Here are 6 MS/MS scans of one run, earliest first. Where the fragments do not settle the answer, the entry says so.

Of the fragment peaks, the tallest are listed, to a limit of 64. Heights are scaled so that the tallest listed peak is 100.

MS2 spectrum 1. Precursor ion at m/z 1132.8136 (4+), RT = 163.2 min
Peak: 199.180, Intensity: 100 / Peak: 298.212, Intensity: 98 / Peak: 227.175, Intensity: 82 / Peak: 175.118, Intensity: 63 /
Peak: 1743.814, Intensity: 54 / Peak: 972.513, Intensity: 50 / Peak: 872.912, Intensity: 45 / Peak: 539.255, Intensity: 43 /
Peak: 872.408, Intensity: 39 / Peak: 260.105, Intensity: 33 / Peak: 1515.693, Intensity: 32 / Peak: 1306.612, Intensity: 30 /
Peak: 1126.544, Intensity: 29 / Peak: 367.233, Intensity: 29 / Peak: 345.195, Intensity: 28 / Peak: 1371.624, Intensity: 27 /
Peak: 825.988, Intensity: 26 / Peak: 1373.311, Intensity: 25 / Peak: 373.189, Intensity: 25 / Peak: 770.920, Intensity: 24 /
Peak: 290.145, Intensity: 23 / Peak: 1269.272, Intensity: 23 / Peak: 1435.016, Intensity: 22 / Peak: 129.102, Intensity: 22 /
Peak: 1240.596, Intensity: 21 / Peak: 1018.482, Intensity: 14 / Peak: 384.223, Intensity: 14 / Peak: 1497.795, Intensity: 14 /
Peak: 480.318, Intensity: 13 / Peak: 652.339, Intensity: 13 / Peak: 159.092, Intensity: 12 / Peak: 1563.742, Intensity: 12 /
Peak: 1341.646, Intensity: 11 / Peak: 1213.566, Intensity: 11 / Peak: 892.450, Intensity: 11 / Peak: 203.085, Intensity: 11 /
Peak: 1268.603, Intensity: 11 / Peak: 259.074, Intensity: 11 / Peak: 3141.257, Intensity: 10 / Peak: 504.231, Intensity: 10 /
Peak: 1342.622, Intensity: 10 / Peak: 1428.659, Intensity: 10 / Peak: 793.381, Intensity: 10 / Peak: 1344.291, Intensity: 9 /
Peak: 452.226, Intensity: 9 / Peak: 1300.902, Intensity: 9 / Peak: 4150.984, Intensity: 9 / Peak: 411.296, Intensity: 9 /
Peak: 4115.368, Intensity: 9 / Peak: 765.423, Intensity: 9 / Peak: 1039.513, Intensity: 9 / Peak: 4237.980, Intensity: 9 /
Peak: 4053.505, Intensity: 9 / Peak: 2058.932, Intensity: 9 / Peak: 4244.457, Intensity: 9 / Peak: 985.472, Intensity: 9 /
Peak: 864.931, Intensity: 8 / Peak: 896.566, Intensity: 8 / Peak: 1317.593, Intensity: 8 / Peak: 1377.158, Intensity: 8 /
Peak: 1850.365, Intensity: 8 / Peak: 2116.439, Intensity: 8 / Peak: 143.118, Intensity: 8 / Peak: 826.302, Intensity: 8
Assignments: a(2) 199.18, b(3) 298.21, b(2) 227.18, y(1) 175.12, y(8) 972.51, y(13)^2+ 770.92, y(2) 290.15, b(5)-H2O 480.32, imm. W 159.09, b(4) 411.30
Ranking:
#1 LIALSIDSVEDHLAWSKDINAYNC(cam)EEPTEKLPFPIIDDR as its M+1 isotope, 50%
#2 LIALSIDSVEDHLAWSKDIN(deam)AYNC(cam)EEPTEKLPFPIIDDR, 5%
#3 none of these, 45%
The 1 Da shift has two readings: isotope or deamidation.

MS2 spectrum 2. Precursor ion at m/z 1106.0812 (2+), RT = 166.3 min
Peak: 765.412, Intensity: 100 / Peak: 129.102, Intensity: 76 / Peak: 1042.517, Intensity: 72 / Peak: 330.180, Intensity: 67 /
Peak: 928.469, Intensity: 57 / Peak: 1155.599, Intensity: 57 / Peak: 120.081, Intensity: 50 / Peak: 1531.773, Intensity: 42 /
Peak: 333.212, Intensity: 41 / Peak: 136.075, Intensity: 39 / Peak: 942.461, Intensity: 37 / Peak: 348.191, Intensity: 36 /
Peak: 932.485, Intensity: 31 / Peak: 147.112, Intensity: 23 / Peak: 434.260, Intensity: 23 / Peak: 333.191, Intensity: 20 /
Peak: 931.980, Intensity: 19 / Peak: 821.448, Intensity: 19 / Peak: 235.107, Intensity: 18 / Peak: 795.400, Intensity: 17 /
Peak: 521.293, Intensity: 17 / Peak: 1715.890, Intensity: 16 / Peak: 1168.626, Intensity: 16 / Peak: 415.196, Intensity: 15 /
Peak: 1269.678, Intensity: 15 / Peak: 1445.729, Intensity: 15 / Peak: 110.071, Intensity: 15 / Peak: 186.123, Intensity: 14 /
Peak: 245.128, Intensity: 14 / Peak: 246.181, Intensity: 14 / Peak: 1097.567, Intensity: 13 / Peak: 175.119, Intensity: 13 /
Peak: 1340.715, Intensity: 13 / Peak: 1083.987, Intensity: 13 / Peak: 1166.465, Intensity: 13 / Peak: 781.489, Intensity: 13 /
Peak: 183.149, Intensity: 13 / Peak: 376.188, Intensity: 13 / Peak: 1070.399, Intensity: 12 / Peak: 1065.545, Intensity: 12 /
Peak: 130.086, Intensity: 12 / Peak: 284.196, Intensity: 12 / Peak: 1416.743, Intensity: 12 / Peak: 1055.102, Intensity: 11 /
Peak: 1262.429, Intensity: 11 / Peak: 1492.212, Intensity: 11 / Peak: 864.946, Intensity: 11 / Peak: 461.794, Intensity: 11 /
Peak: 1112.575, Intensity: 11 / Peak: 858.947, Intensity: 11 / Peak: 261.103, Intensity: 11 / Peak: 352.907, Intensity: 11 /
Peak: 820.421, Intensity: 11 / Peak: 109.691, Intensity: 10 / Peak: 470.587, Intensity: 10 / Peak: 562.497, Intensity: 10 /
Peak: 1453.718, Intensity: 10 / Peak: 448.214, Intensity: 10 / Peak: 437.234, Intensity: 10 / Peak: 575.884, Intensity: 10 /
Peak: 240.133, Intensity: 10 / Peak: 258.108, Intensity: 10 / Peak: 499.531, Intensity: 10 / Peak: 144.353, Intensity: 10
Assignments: y(7) 765.41, y(1)-H2O 129.10, y(9) 1042.52, b(3)-H2O 330.18, y(8) 928.47, y(10) 1155.60, imm. F 120.08, y(3) 333.21, imm. Y 136.08, b(8) 942.46, b(3) 348.19, y(16)^2+ iso1 932.49, y(1) 147.11, y(4) 434.26, internal FGK 333.19, y(16)^2+ 931.98, b(2) 235.11, b(7) 795.40, y(5) 521.29, y(15) 1715.89, b(10) 1168.63, b(12) 1445.73, internal GK 186.12, internal PF 245.13, y(2) 246.18, internal DFL 376.19, y(1)-NH3 130.09, internal FGKD 448.21
Ranking:
#1 FSIFGKDFLLNYPFSTSVK as its M+1 isotope, 90%
Protein's organism: Homo sapiens

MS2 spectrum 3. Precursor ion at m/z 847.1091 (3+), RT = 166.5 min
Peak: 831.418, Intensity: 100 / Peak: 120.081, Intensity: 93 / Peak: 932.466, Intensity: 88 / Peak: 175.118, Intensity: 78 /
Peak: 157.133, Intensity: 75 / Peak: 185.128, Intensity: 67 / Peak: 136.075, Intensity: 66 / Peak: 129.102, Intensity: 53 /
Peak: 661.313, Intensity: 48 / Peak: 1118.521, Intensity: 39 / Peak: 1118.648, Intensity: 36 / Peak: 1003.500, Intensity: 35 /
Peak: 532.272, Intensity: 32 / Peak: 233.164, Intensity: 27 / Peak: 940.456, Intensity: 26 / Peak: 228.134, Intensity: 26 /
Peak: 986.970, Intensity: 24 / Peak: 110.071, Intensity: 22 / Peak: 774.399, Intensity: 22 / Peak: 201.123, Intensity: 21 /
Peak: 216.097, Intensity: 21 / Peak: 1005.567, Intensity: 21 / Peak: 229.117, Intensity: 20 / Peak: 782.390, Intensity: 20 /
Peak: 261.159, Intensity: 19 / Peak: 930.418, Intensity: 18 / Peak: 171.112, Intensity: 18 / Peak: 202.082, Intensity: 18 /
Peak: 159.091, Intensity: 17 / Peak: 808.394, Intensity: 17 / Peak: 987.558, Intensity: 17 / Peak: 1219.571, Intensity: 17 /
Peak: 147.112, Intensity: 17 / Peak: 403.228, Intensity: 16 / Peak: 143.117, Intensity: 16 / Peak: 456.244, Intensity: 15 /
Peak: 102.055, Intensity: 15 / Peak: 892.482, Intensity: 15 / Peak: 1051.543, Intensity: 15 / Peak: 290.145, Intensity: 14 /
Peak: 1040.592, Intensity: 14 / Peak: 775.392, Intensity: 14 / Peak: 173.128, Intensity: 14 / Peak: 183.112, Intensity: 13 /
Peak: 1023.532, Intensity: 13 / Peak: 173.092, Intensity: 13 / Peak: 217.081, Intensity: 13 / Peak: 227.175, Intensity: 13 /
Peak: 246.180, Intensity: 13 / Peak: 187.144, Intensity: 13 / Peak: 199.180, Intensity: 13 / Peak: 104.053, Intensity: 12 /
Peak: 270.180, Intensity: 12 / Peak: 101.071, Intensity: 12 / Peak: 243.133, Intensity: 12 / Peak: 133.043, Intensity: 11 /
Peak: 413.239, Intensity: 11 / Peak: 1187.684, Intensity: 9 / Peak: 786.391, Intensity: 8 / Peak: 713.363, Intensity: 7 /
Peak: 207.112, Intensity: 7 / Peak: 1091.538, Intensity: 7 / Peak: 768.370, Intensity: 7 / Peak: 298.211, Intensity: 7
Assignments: y(7) 831.42, y(8) 932.47, y(1) 175.12, a(2) 157.13, b(2) 185.13, y(5) 661.31, y(10) 1118.52, b(10) 1118.65, y(9) 1003.50, y(4) 532.27, imm. H 110.07, y(6) 774.40, internal LS 201.12, internal NT 216.10, b(9) 1005.57, internal LD 229.12, internal GL 171.11, internal SN 202.08, b(9)-H2O 987.56, y(11) 1219.57, y(3) 403.23, internal GL-CO 143.12, imm. E 102.06, b(8) 892.48, y(2) 290.15, internal LS-CO 173.13, internal LS-H2O 183.11, internal AT 173.09, internal TD 217.08, internal LL 227.18, internal LL-CO 199.18, imm. Q 101.07, internal LE 243.13, b(4) 413.24, b(11)-H2O 1187.68, b(3) 298.21
Ranking:
#1 ALLDQLHTLLSNTDATGLEEIDR as its M+1 isotope, 90%
Protein's organism: Homo sapiens

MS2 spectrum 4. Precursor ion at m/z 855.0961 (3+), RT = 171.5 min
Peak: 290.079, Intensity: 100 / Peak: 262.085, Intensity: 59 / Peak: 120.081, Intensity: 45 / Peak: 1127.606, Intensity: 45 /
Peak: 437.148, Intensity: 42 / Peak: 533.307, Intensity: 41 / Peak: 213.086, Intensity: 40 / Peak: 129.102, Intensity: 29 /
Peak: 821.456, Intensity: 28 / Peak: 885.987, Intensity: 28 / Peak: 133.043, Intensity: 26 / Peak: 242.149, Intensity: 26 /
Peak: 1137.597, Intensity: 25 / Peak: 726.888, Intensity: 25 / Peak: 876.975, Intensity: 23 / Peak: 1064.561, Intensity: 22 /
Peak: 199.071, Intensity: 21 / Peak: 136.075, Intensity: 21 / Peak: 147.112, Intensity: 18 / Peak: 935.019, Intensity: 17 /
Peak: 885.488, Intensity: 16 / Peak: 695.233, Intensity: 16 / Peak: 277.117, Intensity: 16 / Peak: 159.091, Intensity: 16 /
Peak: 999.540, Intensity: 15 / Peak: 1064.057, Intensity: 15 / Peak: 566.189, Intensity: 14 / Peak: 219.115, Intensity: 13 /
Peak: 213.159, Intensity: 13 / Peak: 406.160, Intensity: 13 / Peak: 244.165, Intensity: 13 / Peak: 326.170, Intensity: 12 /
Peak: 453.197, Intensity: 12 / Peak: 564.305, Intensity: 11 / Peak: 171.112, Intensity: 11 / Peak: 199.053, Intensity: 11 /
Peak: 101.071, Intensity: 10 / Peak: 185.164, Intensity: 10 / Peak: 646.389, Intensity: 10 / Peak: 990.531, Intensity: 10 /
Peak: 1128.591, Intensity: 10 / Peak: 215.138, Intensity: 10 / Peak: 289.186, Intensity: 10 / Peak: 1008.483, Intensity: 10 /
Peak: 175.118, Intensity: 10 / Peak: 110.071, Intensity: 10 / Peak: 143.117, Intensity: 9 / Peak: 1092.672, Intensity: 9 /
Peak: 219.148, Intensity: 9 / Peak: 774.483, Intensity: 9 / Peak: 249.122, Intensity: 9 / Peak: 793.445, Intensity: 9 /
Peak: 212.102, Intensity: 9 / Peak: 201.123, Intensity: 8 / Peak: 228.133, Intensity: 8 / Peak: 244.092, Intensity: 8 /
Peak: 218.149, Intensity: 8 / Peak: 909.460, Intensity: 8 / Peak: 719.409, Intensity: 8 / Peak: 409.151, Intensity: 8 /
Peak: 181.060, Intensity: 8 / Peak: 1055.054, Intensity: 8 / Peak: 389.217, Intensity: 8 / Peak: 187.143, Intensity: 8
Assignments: b(2) 290.08, a(2) 262.09, imm. F 120.08, b(3) 437.15, y(5) 533.31, y(1)-H2O 129.10, y(15)^2+ 821.46, y(16)^2+ iso1 885.99, a(1) 133.04, y(20)^2+ 1137.60, y(16)-NH3^2+ 876.98, y(19)^2+ iso1 1064.56, y(1) 147.11, y(17)^2+ 935.02, y(16)^2+ 885.49, b(5) 695.23, internal EF 277.12, y(18)^2+ 999.54, y(19)^2+ 1064.06, b(4) 566.19, internal EFE 406.16, internal VA 171.11, imm. Q 101.07, y(6) 646.39, y(18)-H2O^2+ 990.53, y(20)-H2O^2+ 1128.59, y(3) 289.19, imm. H 110.07, internal VA-CO 143.12, y(7) 774.48, internal EF-CO 249.12, y(2)-NH3 201.12, internal VQ 228.13, internal DQ 244.09, y(2) 218.15, y(13)^2+ 719.41, a(3) 409.15, y(19)-H2O^2+ 1055.05
Ranking:
#1 C(cam)EFEEVQGFLDQVAHKLPFAAK, 99%
Protein's organism: Homo sapiens

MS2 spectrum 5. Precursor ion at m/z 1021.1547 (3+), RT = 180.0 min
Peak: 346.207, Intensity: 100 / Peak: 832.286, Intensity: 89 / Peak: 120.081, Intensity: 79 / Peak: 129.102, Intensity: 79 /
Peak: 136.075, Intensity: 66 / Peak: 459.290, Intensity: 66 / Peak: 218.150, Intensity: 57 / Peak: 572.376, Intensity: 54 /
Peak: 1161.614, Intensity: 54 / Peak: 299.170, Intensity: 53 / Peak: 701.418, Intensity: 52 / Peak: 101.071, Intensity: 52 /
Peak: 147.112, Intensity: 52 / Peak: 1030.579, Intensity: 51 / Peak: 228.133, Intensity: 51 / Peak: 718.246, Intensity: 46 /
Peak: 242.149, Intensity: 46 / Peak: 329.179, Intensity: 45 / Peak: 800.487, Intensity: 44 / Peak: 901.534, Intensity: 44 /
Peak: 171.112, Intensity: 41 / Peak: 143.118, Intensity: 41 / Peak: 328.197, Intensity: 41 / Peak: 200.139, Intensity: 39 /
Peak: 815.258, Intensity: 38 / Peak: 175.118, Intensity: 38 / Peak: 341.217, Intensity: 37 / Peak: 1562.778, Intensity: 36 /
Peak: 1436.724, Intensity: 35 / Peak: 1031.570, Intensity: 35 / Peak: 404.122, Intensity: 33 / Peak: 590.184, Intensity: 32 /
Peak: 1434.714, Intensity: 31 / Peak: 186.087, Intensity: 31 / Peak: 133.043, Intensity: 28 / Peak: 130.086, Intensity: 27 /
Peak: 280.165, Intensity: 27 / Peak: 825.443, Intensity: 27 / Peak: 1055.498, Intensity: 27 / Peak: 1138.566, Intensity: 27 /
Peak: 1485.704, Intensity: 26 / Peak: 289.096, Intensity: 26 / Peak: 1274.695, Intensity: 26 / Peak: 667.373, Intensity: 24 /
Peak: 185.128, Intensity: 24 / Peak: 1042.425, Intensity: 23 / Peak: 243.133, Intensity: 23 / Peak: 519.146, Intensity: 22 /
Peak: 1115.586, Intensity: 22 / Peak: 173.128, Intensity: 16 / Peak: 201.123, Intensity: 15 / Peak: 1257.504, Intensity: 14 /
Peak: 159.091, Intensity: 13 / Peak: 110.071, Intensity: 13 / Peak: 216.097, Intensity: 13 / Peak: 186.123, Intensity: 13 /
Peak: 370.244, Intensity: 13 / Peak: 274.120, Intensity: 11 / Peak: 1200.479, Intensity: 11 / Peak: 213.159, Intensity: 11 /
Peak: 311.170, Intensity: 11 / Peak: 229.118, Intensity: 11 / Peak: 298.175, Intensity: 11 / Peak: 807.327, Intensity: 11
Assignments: y(3) 346.21, b(7) 832.29, y(1)-H2O 129.10, y(4) 459.29, y(2) 218.15, y(5) 572.38, y(10) 1161.61, internal GLQ 299.17, y(6) 701.42, imm. Q 101.07, y(1) 147.11, y(9) 1030.58, b(6) 718.25, internal LQ 242.15, y(3)-NH3 329.18, y(7) 800.49, y(8) 901.53, internal GL 171.11, internal GL-CO 143.12, y(3)-H2O 328.20, y(2)-H2O 200.14, b(7)-NH3 815.26, y(14) 1562.78, b(3) 404.12, b(5) 590.18, y(12) 1434.71, internal QG 186.09, a(1) 133.04, y(1)-NH3 130.09, internal PLS-H2O 280.17, internal GAC(cam) 289.10, y(11) 1274.70, b(9) 1042.43, internal EL 243.13, b(4) 519.15, y(2)-NH3 201.12, b(12) 1257.50, internal SAG 216.10, internal C(cam)L 274.12, b(11) 1200.48, internal VE 229.12, internal PLS 298.18
Ranking:
#1 C(cam)DQDAQNPLSAGLQGAC(cam)LMETVELLQAK as its M+1 isotope, 90%
Protein's organism: Homo sapiens

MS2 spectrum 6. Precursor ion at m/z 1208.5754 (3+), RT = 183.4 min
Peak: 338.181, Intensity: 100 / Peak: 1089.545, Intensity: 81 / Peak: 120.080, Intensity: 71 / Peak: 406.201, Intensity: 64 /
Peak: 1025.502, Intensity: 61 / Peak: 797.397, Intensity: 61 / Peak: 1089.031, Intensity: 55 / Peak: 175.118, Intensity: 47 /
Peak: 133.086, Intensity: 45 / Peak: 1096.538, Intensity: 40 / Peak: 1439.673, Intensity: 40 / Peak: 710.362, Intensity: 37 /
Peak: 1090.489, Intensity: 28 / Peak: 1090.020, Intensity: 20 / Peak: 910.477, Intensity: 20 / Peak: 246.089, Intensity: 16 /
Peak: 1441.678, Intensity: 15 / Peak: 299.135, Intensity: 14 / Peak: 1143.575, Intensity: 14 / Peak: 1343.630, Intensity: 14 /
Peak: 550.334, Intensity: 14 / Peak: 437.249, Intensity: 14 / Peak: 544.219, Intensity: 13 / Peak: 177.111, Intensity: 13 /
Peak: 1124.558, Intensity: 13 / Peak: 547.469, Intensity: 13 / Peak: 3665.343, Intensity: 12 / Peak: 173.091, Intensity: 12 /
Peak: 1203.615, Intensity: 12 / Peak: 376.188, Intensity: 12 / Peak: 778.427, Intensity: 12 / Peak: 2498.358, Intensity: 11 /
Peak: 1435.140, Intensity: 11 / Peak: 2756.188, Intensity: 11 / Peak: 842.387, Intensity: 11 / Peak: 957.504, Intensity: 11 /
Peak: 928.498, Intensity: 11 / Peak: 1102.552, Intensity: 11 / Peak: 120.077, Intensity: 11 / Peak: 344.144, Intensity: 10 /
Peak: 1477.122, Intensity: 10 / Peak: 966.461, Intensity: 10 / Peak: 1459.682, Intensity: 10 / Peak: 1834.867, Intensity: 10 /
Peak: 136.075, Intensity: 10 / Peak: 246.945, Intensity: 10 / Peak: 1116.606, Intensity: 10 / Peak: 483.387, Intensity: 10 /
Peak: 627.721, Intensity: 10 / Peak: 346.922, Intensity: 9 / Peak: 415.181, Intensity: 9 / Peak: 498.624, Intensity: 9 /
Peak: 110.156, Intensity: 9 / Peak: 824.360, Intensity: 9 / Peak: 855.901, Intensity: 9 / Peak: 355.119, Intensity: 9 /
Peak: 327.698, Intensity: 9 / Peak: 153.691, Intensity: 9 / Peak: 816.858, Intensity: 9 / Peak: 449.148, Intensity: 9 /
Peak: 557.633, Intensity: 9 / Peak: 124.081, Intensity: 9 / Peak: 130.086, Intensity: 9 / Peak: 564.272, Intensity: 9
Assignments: y(2) 338.18, imm. F 120.08, y(8) 1025.50, y(6) 797.40, y(1) 175.12, y(9) 1096.54, y(12) 1439.67, y(5) 710.36, y(7) 910.48, b(2) 246.09, internal PNS 299.14, y(4) 550.33, y(3) 437.25, b(5) 544.22, internal LFD 376.19, internal IDD 344.14, imm. Y 136.08, internal DDLA 415.18, b(8)-NH3 824.36
Ranking:
#1 MNPNSPSITYDISQLFDFIDDLADLSC(cam)LVYR as its M+1 isotope, 90%
Protein's organism: Homo sapiens

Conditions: In terms of species, the sample is from Homo sapiens. Sample details: method: strong cation exchange fractionation; extract: strong cation exchange peptide fraction; fraction: SCX fraction X. Cleavage enzyme: trypsin. Precursors were fragmented using HCD.